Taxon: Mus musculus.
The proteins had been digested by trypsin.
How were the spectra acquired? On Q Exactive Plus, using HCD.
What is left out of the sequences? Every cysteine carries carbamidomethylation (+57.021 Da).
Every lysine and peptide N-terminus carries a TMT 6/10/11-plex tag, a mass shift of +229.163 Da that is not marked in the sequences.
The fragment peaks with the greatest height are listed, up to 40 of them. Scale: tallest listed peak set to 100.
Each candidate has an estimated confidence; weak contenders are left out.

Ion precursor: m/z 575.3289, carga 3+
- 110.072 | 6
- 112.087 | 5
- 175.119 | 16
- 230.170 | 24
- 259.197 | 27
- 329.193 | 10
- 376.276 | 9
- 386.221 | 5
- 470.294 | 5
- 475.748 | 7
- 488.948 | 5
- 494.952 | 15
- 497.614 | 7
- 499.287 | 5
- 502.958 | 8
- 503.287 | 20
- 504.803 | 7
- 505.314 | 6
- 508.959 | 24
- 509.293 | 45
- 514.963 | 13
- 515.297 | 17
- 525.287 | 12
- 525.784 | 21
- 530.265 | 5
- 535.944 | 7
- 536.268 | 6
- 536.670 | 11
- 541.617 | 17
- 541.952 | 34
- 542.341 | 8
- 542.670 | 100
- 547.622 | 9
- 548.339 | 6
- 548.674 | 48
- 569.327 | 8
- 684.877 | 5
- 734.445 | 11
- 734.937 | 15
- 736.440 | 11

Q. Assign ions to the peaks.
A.
- y(1), 376.276
- y(2), 505.314
- b(4)^2, 470.294
- b(5)-H3PO4^2, 504.803
- precursor-H3PO4^3, 542.670
- precursor-H2O^3, 569.327
- imm(H), 110.072
- whole tag, 230.170

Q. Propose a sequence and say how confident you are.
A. KHTNS[+79.9663]LEK
Reliability: 90%
Also possible: KHT[+79.9663]NSLEK - 10%
Same sequence; the site is what is uncertain.

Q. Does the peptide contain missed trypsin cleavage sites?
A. The number of missed sites is 1: after K1.

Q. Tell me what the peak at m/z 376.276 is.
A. m/z 376.276 is due to y(1), that is, the last residue (K), charge 1+.

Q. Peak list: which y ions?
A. y1 and y2.